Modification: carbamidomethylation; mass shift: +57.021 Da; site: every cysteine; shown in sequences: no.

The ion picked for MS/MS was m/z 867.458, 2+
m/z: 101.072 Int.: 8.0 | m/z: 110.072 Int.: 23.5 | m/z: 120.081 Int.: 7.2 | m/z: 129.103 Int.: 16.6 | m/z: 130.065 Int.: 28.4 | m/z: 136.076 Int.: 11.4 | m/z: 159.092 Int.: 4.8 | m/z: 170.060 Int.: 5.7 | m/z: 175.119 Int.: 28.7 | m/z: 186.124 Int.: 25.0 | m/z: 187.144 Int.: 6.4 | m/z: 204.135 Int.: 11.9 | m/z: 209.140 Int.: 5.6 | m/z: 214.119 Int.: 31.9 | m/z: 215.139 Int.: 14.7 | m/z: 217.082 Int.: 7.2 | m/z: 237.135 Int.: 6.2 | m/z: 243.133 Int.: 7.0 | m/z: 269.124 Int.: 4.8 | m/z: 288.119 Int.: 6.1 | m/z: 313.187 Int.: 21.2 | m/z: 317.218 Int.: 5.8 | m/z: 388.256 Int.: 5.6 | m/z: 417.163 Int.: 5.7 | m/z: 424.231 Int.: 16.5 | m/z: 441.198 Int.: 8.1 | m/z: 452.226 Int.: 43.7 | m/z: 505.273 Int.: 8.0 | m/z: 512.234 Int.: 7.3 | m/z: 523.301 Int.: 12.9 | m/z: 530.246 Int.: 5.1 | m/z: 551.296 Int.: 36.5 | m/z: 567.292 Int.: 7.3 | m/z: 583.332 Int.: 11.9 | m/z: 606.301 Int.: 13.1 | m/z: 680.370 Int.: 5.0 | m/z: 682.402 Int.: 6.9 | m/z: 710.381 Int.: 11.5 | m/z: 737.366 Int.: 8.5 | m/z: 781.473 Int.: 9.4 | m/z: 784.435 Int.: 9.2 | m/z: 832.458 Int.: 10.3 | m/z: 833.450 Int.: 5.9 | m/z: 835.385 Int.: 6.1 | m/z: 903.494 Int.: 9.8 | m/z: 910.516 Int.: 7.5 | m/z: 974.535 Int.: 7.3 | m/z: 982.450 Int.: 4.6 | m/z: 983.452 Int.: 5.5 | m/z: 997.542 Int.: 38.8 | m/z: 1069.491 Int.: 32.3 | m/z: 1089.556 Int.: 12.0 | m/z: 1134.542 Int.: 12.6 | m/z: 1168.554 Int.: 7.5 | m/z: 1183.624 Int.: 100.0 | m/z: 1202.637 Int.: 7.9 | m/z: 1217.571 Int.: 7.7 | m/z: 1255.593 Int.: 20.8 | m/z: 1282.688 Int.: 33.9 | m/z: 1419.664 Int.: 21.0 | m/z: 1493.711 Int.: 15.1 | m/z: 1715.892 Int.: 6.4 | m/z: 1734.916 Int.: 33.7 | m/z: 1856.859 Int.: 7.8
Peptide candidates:
* VSQHVWSEVVSALHR 99%
Mods: none
Calculated monoisotopic mass: 1732.9009 Da
Share of listed intensity explained: 46%
Cleavages seen: 9 of 14
Protein's organism: Trypanosoma brucei
Measured neutral mass: 1732.901 Da
Order not fixed by the main ion series: V1-Q3, S11-H14
Assigned peaks: 1183.624 = y10, 452.226 = b4, 997.542 = y9, 551.296 = b5, 1282.688 = y11, 175.119 = y1, 110.072 = immonium H, 424.231 = a4, 523.301 = a5, 583.332 = y5, 710.381 = y12++, 781.473 = y7, 737.366 = b6, 101.072 = immonium Q, 910.516 = y8, 567.292 = b10-H2O++, 217.082 = int(SE), 682.402 = y6, 237.135 = int(HV), 209.140 = int(HV-CO), 159.092 = immonium W

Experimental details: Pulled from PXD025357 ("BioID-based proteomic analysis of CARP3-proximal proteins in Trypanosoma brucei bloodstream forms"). Species sampled: Trypanosoma brucei. Sample conditions: material: cells; time: bloodstream form. Digest: trypsin. Tandem mass spectra were obtained on Q Exactive. Note that fragments of known charge are reported as if singly charged.